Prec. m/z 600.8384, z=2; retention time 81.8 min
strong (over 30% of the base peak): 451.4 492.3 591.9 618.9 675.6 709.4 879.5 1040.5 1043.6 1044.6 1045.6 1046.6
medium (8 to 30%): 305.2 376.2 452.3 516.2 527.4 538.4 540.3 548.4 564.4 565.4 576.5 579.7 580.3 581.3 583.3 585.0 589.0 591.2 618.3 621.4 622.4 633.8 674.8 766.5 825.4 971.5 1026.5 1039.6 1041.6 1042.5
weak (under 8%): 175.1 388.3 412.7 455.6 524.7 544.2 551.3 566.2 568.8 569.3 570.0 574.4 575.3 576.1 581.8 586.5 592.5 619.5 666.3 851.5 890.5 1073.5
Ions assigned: [(492.3, "y4"), (709.4, "b4"), (879.5, "b6"), (591.9, "parent-H2O++"), (1026.5, "b7"), (621.4, "y5"), (825.4, "y7"), (766.5, "b5"), (580.3, "b3"), (376.2, "b1"), (305.2, "y2-NH3"), (175.1, "y1"), (851.5, "a6")]
Matches:
1. (tmtpro)-AGFEGLFR (confidence 0.99)
PTMs: a TMTpro tag on the N-terminus
Molecular formula: C50[13C]7H86N12[15N]2O14
Calculated monoisotopic mass: 1199.6623 Da
Share of listed intensity explained: 23%
Cleavages seen: 6 of 7
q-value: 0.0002
Protein's organism: Streptomyces formicae

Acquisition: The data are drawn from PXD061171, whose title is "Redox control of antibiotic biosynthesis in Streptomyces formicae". The biological source of the sample is Streptomyces formicae. Sample conditions: material: whole-cell biomass; medium: SFM agar; time: 5 days growth. The enzyme used for digestion was trypsin. Instrument = Orbitrap Eclipse; fragmentation = CID. Fragments were measured at unit resolution, so match them within 0.5 m/z.